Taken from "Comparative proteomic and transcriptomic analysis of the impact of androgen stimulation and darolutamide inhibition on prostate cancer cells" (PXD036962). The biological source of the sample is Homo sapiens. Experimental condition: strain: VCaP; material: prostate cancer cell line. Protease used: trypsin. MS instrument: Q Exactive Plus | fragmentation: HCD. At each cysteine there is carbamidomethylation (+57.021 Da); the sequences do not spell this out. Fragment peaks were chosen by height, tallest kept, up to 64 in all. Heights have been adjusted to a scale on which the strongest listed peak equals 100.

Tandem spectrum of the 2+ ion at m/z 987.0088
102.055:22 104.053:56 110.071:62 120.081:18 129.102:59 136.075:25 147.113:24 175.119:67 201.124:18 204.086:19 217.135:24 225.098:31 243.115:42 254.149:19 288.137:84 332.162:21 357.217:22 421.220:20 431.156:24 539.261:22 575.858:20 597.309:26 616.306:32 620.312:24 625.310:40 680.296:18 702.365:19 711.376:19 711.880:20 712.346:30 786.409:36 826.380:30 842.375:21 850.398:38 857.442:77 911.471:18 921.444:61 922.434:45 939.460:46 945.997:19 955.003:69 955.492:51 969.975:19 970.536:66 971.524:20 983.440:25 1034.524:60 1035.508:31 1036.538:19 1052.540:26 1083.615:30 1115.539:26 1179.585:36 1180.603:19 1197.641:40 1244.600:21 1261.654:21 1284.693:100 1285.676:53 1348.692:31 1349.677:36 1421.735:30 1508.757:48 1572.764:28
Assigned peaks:
* 175.119 = y1+
* 680.296 = y6+
* 850.398 = y8+
* 921.444 = y9+
* 1034.524 = y10+
* 1261.654 = y12+
* 1348.692 = y13+
* 1572.764 = y15+
* 288.137 = b3+
* 625.310 = b6+
* 712.346 = b7+
* 826.380 = b8+
* 939.460 = b9+
* 1052.540 = b10+
* 1180.603 = b12+
* 786.409 = y8-CH4SO+
* 857.442 = y9-CH4SO+
* 1083.615 = y11-CH4SO+
* 1244.600 = y12-NH3+
* 1421.735 = y14-CH4SO+
* 922.434 = b9-NH3+
* 1035.508 = b10-NH3+
* 129.102 = a2+
* 911.471 = a9+
* 955.003 = prec-CH4SO++
* 332.162 = internal-MIS
* 102.055 = immonium E
* 104.053 = immonium M
* 110.071 = immonium H
ID: GVMISHSNIIAGITGM(ox)AER
Conf.: 0.90
PTMs: oxidation on M16
Calculated mass: 1971.9870 Da
Precursor mass error: +8.1 ppm
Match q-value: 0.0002
From protein: Fatty acid CoA ligase Acsl3 (ACSL3, O95573)
Species: Homo sapiens